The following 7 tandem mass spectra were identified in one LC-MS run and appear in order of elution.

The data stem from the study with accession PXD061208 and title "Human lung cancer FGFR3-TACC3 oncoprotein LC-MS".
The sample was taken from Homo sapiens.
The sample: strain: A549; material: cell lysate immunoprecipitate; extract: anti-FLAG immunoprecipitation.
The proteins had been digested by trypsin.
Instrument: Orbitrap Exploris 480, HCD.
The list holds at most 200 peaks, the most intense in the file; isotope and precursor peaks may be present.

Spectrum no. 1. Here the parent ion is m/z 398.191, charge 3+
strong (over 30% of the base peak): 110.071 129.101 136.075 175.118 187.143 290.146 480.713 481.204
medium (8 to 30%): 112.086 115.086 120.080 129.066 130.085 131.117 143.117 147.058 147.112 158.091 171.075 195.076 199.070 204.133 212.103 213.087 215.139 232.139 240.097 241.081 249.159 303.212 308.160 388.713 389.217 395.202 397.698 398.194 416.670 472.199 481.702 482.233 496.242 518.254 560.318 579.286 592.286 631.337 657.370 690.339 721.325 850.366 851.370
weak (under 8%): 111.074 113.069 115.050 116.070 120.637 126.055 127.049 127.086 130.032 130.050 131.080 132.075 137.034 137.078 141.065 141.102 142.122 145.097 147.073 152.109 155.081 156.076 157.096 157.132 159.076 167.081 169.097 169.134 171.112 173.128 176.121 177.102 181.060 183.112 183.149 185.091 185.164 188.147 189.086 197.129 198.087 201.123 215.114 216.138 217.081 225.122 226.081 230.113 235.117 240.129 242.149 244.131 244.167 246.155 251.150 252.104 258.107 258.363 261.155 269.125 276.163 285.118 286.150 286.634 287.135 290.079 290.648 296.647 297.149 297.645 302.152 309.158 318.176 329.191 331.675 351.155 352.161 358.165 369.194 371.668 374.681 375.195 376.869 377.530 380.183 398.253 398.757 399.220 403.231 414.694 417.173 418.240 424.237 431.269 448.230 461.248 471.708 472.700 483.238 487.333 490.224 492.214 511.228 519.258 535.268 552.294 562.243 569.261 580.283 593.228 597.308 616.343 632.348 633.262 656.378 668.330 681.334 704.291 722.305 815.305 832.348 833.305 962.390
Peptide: TLQEEC[+71.0371]DRK - 90%
Protein's organism: Homo sapiens | Observed mass: 1191.551 Da
Peak labels: 112.086 -> immonium R-NH3, 129.101 -> y1-H2O, 130.085 -> y1-NH3, 147.112 -> y1, 152.109 -> y2^2, 187.143 -> a2, 188.147 -> a2 13C, 197.129 -> b2-H2O, 215.139 -> b2, 296.647 -> y4^2, 297.149 -> y4^2 13C, 303.212 -> y2, 352.161 -> y5-H2O^2, 398.194 -> precursor^3, 418.240 -> y3, 480.713 -> y7-H2O^2, 481.204 -> y7-NH3^2, 481.702 -> y7-NH3^2 13C, 592.286 -> y4, 704.291 -> y5-NH3, 721.325 -> y5, 832.348 -> y6-H2O, 850.366 -> y6, 851.370 -> y6 13C

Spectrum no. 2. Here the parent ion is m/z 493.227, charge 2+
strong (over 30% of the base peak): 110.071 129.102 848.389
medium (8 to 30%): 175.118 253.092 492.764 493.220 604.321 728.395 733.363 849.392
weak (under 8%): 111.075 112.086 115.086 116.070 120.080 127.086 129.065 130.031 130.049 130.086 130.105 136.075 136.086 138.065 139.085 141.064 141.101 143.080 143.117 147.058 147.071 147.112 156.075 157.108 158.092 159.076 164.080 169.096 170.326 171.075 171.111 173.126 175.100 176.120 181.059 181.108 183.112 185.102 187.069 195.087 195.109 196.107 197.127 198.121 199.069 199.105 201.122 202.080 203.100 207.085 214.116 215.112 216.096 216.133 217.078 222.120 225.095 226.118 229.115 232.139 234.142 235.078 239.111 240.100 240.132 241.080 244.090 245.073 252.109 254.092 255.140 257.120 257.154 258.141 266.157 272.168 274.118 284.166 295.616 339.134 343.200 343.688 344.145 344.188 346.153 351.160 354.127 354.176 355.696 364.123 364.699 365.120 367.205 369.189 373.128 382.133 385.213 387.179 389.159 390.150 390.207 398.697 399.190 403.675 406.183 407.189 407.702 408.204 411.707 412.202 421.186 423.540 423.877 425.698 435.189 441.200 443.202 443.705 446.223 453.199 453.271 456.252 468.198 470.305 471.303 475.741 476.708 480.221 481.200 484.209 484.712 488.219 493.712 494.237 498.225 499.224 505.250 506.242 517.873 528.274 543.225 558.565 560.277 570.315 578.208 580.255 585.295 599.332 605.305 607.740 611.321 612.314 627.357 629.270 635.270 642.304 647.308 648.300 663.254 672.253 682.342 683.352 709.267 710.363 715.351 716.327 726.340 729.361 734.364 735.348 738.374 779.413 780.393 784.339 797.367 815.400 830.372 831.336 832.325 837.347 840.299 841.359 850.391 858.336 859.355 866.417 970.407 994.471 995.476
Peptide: HDEVVC[+71.0371]GR - 90%
Protein's organism: Homo sapiens | Observed mass: 984.439 Da
Peak labels: 110.071 -> immonium H, 111.075 -> immonium H 13C, 112.086 -> immonium R-NH3, 157.108 -> y1-H2O, 158.092 -> y1-NH3, 175.118 -> y1, 176.120 -> y1 13C, 201.122 -> internal EV-CO, 215.112 -> y2-NH3, 225.095 -> a2, 229.115 -> internal EV, 232.139 -> y2, 235.078 -> b2-H2O, 245.073 -> internal DE, 253.092 -> b2, 274.118 -> internal VC[+71.0371], 344.145 -> internal DEV, 364.123 -> b3-H2O, 382.133 -> b3, 389.159 -> y3-NH3, 406.183 -> y3, 407.189 -> y3 13C, 481.200 -> b4, 505.250 -> y4, 604.321 -> y5, 715.351 -> y6-H2O, 733.363 -> y6, 734.364 -> y6 13C, 830.372 -> y7-H2O, 848.389 -> y7, 849.392 -> y7 13C, 850.391 -> y7 13C2

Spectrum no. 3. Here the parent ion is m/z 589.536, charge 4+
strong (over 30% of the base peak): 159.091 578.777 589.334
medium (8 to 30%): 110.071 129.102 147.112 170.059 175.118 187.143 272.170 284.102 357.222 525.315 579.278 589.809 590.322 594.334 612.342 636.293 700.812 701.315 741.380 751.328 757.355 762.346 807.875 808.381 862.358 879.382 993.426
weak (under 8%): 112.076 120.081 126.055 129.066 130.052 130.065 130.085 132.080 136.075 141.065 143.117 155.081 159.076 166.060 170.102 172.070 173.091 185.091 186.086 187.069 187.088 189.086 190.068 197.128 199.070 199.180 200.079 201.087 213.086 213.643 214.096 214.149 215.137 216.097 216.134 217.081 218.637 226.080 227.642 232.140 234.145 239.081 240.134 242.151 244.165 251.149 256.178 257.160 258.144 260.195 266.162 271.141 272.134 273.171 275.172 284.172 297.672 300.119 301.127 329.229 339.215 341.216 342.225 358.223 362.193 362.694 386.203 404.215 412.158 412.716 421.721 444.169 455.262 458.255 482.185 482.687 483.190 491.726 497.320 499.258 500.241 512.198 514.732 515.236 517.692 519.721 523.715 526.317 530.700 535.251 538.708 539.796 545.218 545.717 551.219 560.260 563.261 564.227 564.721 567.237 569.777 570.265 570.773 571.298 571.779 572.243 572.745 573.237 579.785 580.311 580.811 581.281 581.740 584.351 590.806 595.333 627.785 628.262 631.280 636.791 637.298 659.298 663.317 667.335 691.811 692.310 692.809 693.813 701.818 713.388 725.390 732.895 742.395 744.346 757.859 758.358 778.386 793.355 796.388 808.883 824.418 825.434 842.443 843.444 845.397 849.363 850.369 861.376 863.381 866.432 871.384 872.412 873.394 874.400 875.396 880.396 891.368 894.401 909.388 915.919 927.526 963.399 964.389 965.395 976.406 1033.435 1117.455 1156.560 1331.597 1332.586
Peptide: RVTPASETLEDPC[+71.0371]RTESQHK - 90%
Protein's organism: Homo sapiens | Observed mass: 2354.115 Da
Peak labels: 110.071 -> immonium H, 120.081 -> b2-NH3^2, 129.102 -> y1-H2O, 130.085 -> y1-NH3, 147.112 -> y1, 218.637 -> b4-H2O^2, 227.642 -> b4^2, 256.178 -> b2, 266.162 -> y2-H2O, 284.172 -> y2, 297.672 -> b6-H2O^2, 329.229 -> a3, 339.215 -> b3-H2O, 357.222 -> b3, 358.223 -> b3 13C, 362.193 -> b7-H2O^2, 412.716 -> b8-H2O^2, 421.721 -> b8^2, 497.320 -> a5, 499.258 -> y4, 525.315 -> b5, 526.317 -> b5 13C, 569.777 -> y9-H2O^2, 570.265 -> y9-NH3^2, 578.777 -> y9^2, 579.278 -> y9^2 13C, 584.351 -> a6, 594.334 -> b6-H2O, 595.333 -> b6-H2O 13C, 612.342 -> b6, 627.785 -> y10-NH3^2, 636.293 -> y10^2, 636.791 -> y10^2 13C, 637.298 -> y10^2 13C2, 691.811 -> y11-H2O^2, 692.310 -> y11-NH3^2, 692.809 -> y11-NH3^2 13C, 700.812 -> y11^2, 701.315 -> y11^2 13C, 701.818 -> y11^2 13C2, 713.388 -> a7, 741.380 -> b7, 757.355 -> y12^2, 757.859 -> y12^2 13C, 758.358 -> y12^2 13C2, 807.875 -> y13^2, 808.381 -> y13^2 13C, 808.883 -> y13^2 13C2, 824.418 -> b8-H2O, 842.443 -> b8, 843.444 -> b8 13C, 863.381 -> y14-H2O^2, 872.412 -> y14^2, 915.919 -> y15^2, 1156.560 -> y9
Probable second peptide in the scan: WNQDTMEQK (2+, m/z 590.26): 275.172 -> y2, 301.127 -> b2, 404.215 -> y3, 535.251 -> y4, 751.328 -> y6, 879.382 -> y7, 993.426 -> y8

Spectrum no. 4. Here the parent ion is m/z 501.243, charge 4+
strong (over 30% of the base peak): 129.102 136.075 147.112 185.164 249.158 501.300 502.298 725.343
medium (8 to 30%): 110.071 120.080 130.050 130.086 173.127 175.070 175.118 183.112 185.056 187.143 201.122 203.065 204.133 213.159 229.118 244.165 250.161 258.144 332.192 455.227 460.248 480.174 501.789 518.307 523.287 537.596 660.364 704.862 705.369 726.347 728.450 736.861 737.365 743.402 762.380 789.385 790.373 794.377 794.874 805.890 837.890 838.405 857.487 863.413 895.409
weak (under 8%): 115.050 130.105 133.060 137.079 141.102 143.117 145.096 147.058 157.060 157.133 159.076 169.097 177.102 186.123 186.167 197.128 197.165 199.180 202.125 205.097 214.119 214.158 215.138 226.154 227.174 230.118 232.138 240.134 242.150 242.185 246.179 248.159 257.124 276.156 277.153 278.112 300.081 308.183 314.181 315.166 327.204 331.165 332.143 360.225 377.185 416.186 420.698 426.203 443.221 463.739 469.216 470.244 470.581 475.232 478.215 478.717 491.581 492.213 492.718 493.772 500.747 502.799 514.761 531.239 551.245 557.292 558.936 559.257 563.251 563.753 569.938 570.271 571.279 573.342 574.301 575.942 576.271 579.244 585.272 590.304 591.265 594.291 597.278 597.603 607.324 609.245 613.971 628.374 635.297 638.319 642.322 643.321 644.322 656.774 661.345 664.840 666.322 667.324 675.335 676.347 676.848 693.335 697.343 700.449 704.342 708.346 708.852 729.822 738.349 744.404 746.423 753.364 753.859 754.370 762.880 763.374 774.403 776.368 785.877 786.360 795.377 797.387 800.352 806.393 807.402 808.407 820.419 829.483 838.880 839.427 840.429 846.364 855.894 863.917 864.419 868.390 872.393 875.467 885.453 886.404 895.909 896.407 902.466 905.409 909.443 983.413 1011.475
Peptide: VLDSDGSDRLHM[Oxidation]SLQQGK - 99%
Theoretical neutral mass: 2000.9586 Da | Protein's organism: Homo sapiens | Observed mass: 2000.943 Da | Order not shown by the fragments: V1-L2, R9-M12
Peak labels: 110.071 -> immonium H, 129.102 -> y1-H2O, 130.086 -> y1-NH3, 130.105 -> y1-H2O 13C, 147.112 -> y1, 185.164 -> a2, 186.123 -> y2-H2O, 186.167 -> a2 13C, 204.133 -> y2, 213.159 -> b2, 314.181 -> y3-H2O, 315.166 -> y3-NH3, 332.192 -> y3, 416.186 -> internal GSDR, 443.221 -> y4-NH3, 460.248 -> y4, 491.581 -> y13^3, 558.936 -> y15^3, 573.342 -> y5, 597.278 -> y16^3, 607.324 -> y10^2, 660.364 -> y6, 664.840 -> y11^2, 704.862 -> y13-CH4SO^2, 705.369 -> y13-CH4SO^2 13C, 708.346 -> y12^2, 708.852 -> y12^2 13C, 736.861 -> y13^2, 737.365 -> y13^2 13C, 743.402 -> y7-CH4SO, 744.404 -> y7-CH4SO 13C, 762.380 -> y14-CH4SO^2, 762.880 -> y14-CH4SO^2 13C, 763.374 -> y14-CH4SO^2 13C2, 785.877 -> y14-NH3^2, 789.385 -> y7-H2O, 790.373 -> y7-NH3, 794.377 -> y14^2, 794.874 -> y14^2 13C, 795.377 -> y14^2 13C2, 805.890 -> y15-CH4SO^2, 806.393 -> y15-CH4SO^2 13C, 837.890 -> y15^2, 863.413 -> y16-CH4SO^2, 863.917 -> y16-CH4SO^2 13C, 864.419 -> y16-CH4SO^2 13C2, 886.404 -> y16-H2O^2, 895.409 -> y16^2, 895.909 -> y16^2 13C, 896.407 -> y16^2 13C2

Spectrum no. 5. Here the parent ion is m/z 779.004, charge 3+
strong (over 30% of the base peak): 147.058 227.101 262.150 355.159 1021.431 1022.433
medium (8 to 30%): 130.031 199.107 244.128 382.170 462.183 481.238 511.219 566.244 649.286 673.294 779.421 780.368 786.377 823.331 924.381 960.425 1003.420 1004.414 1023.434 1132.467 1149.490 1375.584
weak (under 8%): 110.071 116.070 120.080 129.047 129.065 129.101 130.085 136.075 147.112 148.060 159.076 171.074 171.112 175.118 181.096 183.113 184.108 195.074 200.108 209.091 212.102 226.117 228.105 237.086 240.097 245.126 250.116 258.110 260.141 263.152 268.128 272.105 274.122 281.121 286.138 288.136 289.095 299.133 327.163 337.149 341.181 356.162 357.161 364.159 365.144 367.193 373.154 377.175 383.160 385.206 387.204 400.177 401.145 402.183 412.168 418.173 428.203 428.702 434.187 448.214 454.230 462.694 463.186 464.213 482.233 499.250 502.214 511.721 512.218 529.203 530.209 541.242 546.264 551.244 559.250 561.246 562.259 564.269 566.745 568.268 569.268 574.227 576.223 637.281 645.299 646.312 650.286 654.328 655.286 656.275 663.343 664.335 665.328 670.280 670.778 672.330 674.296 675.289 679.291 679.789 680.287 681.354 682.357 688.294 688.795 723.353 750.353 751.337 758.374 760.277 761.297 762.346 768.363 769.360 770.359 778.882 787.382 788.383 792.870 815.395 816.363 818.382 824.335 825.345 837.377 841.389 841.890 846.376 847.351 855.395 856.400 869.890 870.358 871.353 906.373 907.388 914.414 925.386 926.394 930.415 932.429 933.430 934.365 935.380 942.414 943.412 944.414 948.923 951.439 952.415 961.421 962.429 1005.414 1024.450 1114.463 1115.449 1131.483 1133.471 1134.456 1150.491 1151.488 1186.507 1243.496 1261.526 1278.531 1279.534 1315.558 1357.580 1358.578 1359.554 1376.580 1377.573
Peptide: NPSTVC[+71.0371]LC[+71.0371]PEQPTC[+71.0371]SNADSR - 90%
Protein's organism: Homo sapiens | Observed mass: 2333.990 Da
Peak labels: 171.112 -> internal PT-CO, 175.118 -> y1, 181.096 -> internal PT-H2O, 184.108 -> a2, 195.074 -> b2-NH3, 199.107 -> internal PT, 200.108 -> internal PT 13C, 209.091 -> internal PE-H2O, 212.102 -> b2, 226.117 -> internal QP, 227.101 -> internal PE, 228.105 -> internal PE 13C, 240.097 -> internal EQ-H2O, 245.126 -> y2-NH3, 258.110 -> internal EQ, 260.141 -> internal C[+71.0371]L-CO, 262.150 -> y2, 263.152 -> y2 13C, 268.128 -> internal PST-H2O, 272.105 -> internal C[+71.0371]P, 274.122 -> internal VC[+71.0371], 281.121 -> b3-H2O, 286.138 -> internal PST, 288.136 -> internal C[+71.0371]L, 299.133 -> b3, 327.163 -> internal QPT, 337.149 -> internal PEQ-H2O, 355.159 -> internal PEQ, 356.162 -> internal PEQ 13C, 373.154 -> internal PTC[+71.0371], 377.175 -> y3, 382.170 -> b4-H2O, 385.206 -> internal PSTV, 387.204 -> internal VC[+71.0371]L, 400.177 -> b4, 401.145 -> internal C[+71.0371]PE, 412.168 -> y7^2, 448.214 -> y4, 462.183 -> internal C[+71.0371]LC[+71.0371], 462.694 -> y8^2, 463.186 -> internal C[+71.0371]LC[+71.0371] 13C, 481.238 -> b5-H2O, 499.250 -> b5, 502.214 -> y9-H2O^2, 511.219 -> y9^2, 511.721 -> y9^2 13C, 512.218 -> y9^2 13C2, 529.203 -> internal C[+71.0371]PEQ, 530.209 -> internal C[+71.0371]PEQ 13C, 559.250 -> internal PSTVC[+71.0371], 561.246 -> internal VC[+71.0371]LC[+71.0371], 562.259 -> y5, 566.244 -> y10-H2O^2, 566.745 -> y10-H2O^2 13C, 574.227 -> internal PTC[+71.0371]SN, 645.299 -> a6, 649.286 -> y6, 650.286 -> y6 13C, 655.286 -> b6-H2O, 672.330 -> internal PSTVC[+71.0371]L, 673.294 -> b6, 674.296 -> b6 13C, 679.291 -> y12-H2O^2, 679.789 -> y12-NH3^2, 680.287 -> y12-NH3^2 13C, 688.294 -> y12^2, 688.795 -> y12^2 13C, 768.363 -> b7-H2O, 769.360 -> b7-H2O 13C, 770.359 -> b7-H2O 13C2, 786.377 -> b7, 787.382 -> b7 13C, 788.383 -> b7 13C2, 823.331 -> y7, 824.335 -> y7 13C, 825.345 -> y7 13C2, 906.373 -> y8-H2O, 924.381 -> y8, 925.386 -> y8 13C, 926.394 -> y8 13C2, 932.429 -> a8, 933.430 -> a8 13C, 942.414 -> b8-H2O, 943.412 -> b8-H2O 13C, 944.414 -> b8-H2O 13C2, 960.425 -> b8, 961.421 -> b8 13C, 962.429 -> b8 13C2, 1003.420 -> y9-H2O, 1004.414 -> y9-H2O 13C, 1005.414 -> y9-H2O 13C2, 1021.431 -> y9, 1022.433 -> y9 13C, 1023.434 -> y9 13C2, 1131.483 -> y10-H2O, 1132.467 -> y10-NH3, 1133.471 -> y10-NH3 13C, 1149.490 -> y10, 1150.491 -> y10 13C, 1151.488 -> y10 13C2, 1186.507 -> b10, 1278.531 -> y11, 1279.534 -> y11 13C, 1357.580 -> y12-H2O, 1375.584 -> y12, 1376.580 -> y12 13C, 1377.573 -> y12 13C2

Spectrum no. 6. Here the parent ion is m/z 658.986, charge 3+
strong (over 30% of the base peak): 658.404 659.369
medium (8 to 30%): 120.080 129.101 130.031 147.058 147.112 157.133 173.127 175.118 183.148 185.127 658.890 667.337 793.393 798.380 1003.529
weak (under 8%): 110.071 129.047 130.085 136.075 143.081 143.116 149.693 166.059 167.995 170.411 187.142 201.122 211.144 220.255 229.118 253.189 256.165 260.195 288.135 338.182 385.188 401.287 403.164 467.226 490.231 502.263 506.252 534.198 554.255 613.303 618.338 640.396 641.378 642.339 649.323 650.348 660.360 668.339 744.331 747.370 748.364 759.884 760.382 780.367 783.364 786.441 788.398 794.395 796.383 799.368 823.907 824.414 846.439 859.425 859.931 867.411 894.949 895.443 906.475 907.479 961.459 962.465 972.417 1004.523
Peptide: SLHSELMC[+71.0371]PIC[+71.0371]LDMLK - 90%
Observed mass: 1973.936 Da
Peak labels: 110.071 -> immonium H, 129.101 -> y1-H2O, 130.085 -> y1-NH3, 147.112 -> y1, 173.127 -> a2, 201.122 -> b2, 260.195 -> y2, 338.182 -> b3, 385.188 -> internal C[+71.0371]PI, 403.164 -> internal C[+71.0371]LD, 467.226 -> internal LHSE, 502.263 -> y8^2, 554.255 -> b5, 613.303 -> internal PIC[+71.0371]LD, 649.323 -> b6-H2O, 667.337 -> b6, 668.339 -> b6 13C, 780.367 -> b7-H2O, 793.393 -> y6, 794.395 -> y6 13C, 798.380 -> b7, 906.475 -> y7, 907.479 -> y7 13C, 972.417 -> b8, 1003.529 -> y8, 1004.523 -> y8 13C

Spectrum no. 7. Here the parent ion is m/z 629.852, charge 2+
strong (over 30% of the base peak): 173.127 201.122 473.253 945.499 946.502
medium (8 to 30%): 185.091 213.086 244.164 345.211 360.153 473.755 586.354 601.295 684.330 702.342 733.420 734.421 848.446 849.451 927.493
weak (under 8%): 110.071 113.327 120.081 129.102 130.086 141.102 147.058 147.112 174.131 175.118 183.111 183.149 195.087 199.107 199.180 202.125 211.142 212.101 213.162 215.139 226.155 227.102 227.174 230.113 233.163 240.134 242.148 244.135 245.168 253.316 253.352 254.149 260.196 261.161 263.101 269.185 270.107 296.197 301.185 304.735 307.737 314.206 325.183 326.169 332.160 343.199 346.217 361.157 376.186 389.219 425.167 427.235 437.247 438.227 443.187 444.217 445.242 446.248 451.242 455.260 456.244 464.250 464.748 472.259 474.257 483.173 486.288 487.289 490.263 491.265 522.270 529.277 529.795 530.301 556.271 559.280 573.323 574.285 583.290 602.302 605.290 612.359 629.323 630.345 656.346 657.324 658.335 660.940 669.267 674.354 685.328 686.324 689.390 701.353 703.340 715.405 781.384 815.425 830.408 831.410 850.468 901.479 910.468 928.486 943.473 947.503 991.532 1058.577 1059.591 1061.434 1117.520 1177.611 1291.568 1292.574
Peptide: SLLPDFLQTPK - 99%
Theoretical neutral mass: 1257.6969 Da | Protein's organism: Homo sapiens | Observed mass: 1257.689 Da | Order not shown by the fragments: S1-L2, L7-Q8
Peak labels: 120.081 -> immonium F, 129.102 -> y1-H2O, 130.086 -> y1-NH3, 147.112 -> y1, 173.127 -> a2, 174.131 -> a2 13C, 183.111 -> b2-H2O, 183.149 -> internal LP-CO, 185.091 -> internal PD-CO, 199.107 -> internal TP, 199.180 -> internal LL-CO, 201.122 -> b2, 202.125 -> b2 13C, 211.142 -> internal LP, 212.101 -> internal QT-H2O, 213.086 -> internal PD, 226.155 -> y2-H2O, 227.174 -> internal LL, 230.113 -> internal QT, 242.148 -> internal LQ, 244.164 -> y2, 245.168 -> y2 13C, 263.101 -> internal DF, 296.197 -> b3-H2O, 314.206 -> b3, 326.169 -> internal LPD, 345.211 -> y3, 346.217 -> y3 13C, 360.153 -> internal PDF, 361.157 -> internal PDF 13C, 376.186 -> internal DFL, 389.219 -> internal FLQ, 455.260 -> y4-H2O, 456.244 -> y4-NH3, 464.250 -> y8-H2O^2, 464.748 -> y8-H2O^2 13C, 473.253 -> y8^2, 473.755 -> y8^2 13C, 474.257 -> y8^2 13C2, 490.263 -> internal FLQT, 491.265 -> internal FLQT 13C, 529.795 -> y9^2, 530.301 -> y9^2 13C, 586.354 -> y5, 601.295 -> internal PDFLQ, 602.302 -> internal PDFLQ 13C, 702.342 -> internal PDFLQT, 703.340 -> internal PDFLQT 13C, 715.405 -> y6-H2O, 733.420 -> y6, 734.421 -> y6 13C, 848.446 -> y7, 849.451 -> y7 13C, 927.493 -> y8-H2O, 945.499 -> y8, 946.502 -> y8 13C, 947.503 -> y8 13C2, 1058.577 -> y9